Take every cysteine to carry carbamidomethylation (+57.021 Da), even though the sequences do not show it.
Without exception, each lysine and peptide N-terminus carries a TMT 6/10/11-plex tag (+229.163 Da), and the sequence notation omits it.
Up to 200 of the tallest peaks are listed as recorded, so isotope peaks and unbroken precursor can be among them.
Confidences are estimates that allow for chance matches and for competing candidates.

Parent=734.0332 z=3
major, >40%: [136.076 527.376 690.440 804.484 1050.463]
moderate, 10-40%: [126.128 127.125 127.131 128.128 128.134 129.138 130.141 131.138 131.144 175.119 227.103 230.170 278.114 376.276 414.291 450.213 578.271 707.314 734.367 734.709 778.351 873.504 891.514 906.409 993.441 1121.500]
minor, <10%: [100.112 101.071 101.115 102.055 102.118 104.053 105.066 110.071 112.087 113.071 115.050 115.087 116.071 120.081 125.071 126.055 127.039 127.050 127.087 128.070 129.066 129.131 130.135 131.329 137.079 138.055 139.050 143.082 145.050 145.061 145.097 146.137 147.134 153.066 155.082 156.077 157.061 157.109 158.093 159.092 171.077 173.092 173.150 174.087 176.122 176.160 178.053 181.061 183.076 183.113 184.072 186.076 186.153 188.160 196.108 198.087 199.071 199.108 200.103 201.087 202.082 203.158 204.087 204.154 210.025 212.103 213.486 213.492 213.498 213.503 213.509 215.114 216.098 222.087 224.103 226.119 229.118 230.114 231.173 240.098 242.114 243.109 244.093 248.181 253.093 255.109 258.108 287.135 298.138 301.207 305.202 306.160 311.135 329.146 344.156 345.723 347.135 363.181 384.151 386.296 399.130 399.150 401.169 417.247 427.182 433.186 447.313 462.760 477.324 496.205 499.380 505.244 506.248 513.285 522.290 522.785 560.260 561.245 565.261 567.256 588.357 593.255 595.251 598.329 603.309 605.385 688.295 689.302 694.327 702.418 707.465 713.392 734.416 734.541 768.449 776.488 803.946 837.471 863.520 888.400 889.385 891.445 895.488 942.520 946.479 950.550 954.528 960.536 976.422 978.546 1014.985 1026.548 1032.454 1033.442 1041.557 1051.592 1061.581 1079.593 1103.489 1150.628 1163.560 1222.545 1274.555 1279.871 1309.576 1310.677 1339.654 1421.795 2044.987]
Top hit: ALIYNSSTAGSQAEQSGMR, probability 99%
PTMs: only the fixed ones
Formula: C88[13C]4H151N26[15N]O33S
Calculated monoisotopic mass: 2199.0793 Da
Error: -0.7 ppm
Intensity explained: 75%
Source protein: Pleckstrin homology domain-containing family A member 7 (PLEKHA7, Q6IQ23)
Position in protein: 240-258
Species: Homo sapiens
Measured neutral mass: 2199.078 Da
Peak identities: {"527.376": "b3", "690.440": "b4", "1050.463": "y10", "136.076": "imm(Y)", "804.484": "b5", "778.351": "y7", "414.291": "b2", "128.134": "reporter", "891.514": "b6", "707.314": "y6", "230.170": "cleaved tag", "175.119": "y1", "128.128": "reporter", "127.125": "reporter", "131.144": "reporter", "578.271": "y5", "130.141": "reporter", "1121.500": "y11", "278.114": "int YN", "127.131": "reporter", "993.441": "y9", "126.128": "reporter", "450.213": "y4", "129.138": "reporter", "906.409": "y8", "873.504": "b6-H2O", "131.138": "reporter", "130.135": "reporter", "301.207": "b1", "960.536": "b7-H2O", "1222.545": "y12", "101.071": "imm(Q)", "1061.581": "b8-H2O", "363.181": "y3", "889.385": "y8-NH3", "240.098": "int EQ-H2O", "158.093": "y1-NH3", "216.098": "int SQ", "184.072": "int NS-H2O", "129.066": "int AG", "173.092": "int TA", "1033.442": "y10-NH3", "863.520": "a6", "155.082": "int TA-H2O", "888.400": "y8-H2O", "978.546": "b7", "258.108": "int EQ", "1309.576": "y13", "386.296": "a2", "145.097": "int TA-CO", "202.082": "int NS", "499.380": "a3", "145.061": "int GS", "1032.454": "y10-H2O", "311.135": "int QAE-H2O", "329.146": "int QAE", "137.079": "imm(Y) iso1", "776.488": "a5", "174.087": "int NS-CO", "129.131": "reporter", "287.135": "int SQA", "198.087": "int SQ-H2O", "1103.489": "y11-H2O", "306.160": "y2", "560.260": "y5-H2O", "112.087": "imm(R-NH3)", "344.156": "int AGSQ", "433.186": "y4-NH3", "230.114": "int TAG", "689.302": "y6-H2O", "201.087": "int AE", "183.076": "int AE-H2O", "1150.628": "b9", "1079.593": "b8", "212.103": "int TAG-H2O", "102.055": "imm(E)", "950.550": "a7", "176.122": "y1 iso1", "231.173": "cleaved tag iso1", "200.103": "int QA", "976.422": "y9-NH3", "157.109": "y1-H2O", "104.053": "imm(M)", "1051.592": "a8", "127.050": "int GS-H2O"}

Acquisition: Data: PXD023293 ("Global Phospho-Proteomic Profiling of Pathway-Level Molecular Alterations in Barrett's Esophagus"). The biological material was derived from Homo sapiens. Experimental condition: material: esophageal biopsy; multiplexed: Barrett's esophagus, paired adjacent normal and non-Barrett's control biopsies. Enzyme: trypsin. The instrument was Q Exactive HF-X. Note that fragments of known charge are reported as if singly charged.